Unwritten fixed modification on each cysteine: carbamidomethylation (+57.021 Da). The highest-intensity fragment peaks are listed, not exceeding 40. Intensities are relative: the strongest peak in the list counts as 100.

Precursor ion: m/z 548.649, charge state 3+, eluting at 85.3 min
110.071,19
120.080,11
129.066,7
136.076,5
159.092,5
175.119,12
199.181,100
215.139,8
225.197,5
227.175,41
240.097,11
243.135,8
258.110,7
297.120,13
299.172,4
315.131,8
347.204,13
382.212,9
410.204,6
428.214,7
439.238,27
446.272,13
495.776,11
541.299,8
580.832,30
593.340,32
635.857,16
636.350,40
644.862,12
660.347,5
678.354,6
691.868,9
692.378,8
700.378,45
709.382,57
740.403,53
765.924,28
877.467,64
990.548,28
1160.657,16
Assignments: 110.071 = imm. H, 120.080 = imm. F, 175.119 = y1, 199.181 = a2, 215.139 = internal LE-CO, 227.175 = b2, 240.097 = internal EQ-H2O, 243.135 = internal LE, 258.110 = internal EQ, 297.120 = internal EQG-H2O, 299.172 = internal QGL, 315.131 = internal EQG, 347.204 = y3, 428.214 = internal LEQG, 439.238 = y7^2, 446.272 = y4, 495.776 = y8^2, 541.299 = b5, 580.832 = y10^2, 593.340 = y5, 635.857 = y11-H2O^2, 636.350 = y11-NH3^2, 644.862 = y11^2, 700.378 = y12-H2O^2, 709.382 = y12^2, 740.403 = y6, 765.924 = y13^2, 877.467 = y7, 990.548 = y8, 1160.657 = y10
Likeliest peptide: LLEQGLLHFFVTAR (0.99)
Elemental formula: C78H122N20O19
Intensity explained: 92%
Backbone bonds with an ion: 12 of 13
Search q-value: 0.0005
Organism: Rattus norvegicus
Precursor neutral mass: 1642.925 Da
Order not shown by the fragments: T12-A13

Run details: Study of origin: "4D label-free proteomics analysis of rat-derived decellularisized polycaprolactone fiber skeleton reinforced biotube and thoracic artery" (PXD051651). Species sampled: Rattus norvegicus. The study profiles the proteins in two decellularized rat-derived scaffolds to judge their capacity to induce vascular regeneration as vascular grafts. It compares a decellularized polycaprolactone fiber skeleton reinforced biotube with decellularized thoracic artery using label-free proteomics. The sample: material: decellularized polycaprolactone fiber reinforced biotube. The protein sample was treated with trypsin for digestion. Recorded with HCD fragmentation (instrument: Orbitrap Fusion).